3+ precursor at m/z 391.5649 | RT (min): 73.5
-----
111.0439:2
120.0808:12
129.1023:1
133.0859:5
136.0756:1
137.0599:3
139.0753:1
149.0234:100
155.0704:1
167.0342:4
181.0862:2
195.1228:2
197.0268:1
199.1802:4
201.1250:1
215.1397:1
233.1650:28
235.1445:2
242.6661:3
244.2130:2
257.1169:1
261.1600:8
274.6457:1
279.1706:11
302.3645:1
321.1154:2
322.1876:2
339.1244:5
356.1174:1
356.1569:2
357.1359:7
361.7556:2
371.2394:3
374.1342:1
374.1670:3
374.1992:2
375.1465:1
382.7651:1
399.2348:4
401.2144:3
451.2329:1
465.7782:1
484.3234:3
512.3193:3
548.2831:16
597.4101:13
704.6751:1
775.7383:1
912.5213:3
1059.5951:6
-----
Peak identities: 322.1876 y2 +RF; 451.2329 y3 +E; 548.2831 y4 +P; 274.6457 y4^2; 465.7782 y7^2 +RIL; 1059.5951 y8 +E; 399.2348 b3 +LER; 512.3193 b4 +I; 215.1397 a2; 371.2394 a3; 484.3234 a4; 120.0808 immonium F
ID: LERILPERF
Match confidence: very high, 99%
Not ruled out: n/a
Calculated mass: 1171.6713 Da; Mass error: +1.3 ppm; Share of listed intensity explained: 18%; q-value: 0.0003; Protein match: Estradiol 17-beta-dehydrogenase 11 (HSD17B11, Q8NBQ5); Position in protein: 269-277; Species: Homo sapiens; Neutral mass: 1171.673 Da

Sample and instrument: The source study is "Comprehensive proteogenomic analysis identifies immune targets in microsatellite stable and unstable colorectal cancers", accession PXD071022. Species of origin: Homo sapiens. Conditions of this sample: material: primary tumor tissue (large intestine); clinical group: colorectal adenocarcinoma; extract: HLA class I peptides (W6/32 immunoprecipitation). No enzymatic digestion preceded the measurement of these peptides. Which instrument? Orbitrap Ascend.